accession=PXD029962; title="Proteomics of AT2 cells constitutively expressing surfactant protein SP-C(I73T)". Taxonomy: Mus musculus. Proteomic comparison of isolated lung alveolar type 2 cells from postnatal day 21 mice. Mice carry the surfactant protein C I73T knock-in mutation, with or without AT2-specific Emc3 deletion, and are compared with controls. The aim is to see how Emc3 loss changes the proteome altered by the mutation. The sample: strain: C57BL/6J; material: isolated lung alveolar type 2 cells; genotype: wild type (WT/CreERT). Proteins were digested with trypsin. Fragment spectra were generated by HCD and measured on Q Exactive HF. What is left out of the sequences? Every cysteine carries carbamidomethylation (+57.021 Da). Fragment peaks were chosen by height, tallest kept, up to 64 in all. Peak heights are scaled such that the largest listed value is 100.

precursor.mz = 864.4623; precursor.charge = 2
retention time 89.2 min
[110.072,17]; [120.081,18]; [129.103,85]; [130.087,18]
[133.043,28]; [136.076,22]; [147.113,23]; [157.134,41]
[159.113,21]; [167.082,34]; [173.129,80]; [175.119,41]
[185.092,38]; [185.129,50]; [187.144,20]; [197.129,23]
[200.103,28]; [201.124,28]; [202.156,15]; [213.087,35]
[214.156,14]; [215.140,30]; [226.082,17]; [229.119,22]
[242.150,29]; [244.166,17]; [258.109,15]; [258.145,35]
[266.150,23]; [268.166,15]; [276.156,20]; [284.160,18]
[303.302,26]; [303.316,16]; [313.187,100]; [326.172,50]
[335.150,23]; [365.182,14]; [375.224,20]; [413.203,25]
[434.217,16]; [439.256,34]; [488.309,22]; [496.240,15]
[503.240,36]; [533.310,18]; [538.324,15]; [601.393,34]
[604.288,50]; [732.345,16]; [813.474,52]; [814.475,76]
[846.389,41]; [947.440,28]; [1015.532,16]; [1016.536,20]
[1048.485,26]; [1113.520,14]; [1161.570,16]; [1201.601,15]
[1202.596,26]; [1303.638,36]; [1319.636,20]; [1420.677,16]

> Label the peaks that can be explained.
y1 +K	147.113
y2 +E	276.156
y3 +V	375.224
y4 +L	488.309
y5 +L	601.393
y7 +PD	813.474
y9 +SD	1015.532
y11 +GE	1201.601
b2 +LA	185.129
b3 +Q	313.187
y1-H2O	129.103
y1-NH3	130.087
y2-H2O	258.145
a2	157.134
int. PDL	326.172
int. PDLL	439.256
int. PDLLV	538.324
y9 M+1	1016.536

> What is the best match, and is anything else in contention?
LAQLTGESDPDLLVEK
How sure: 99%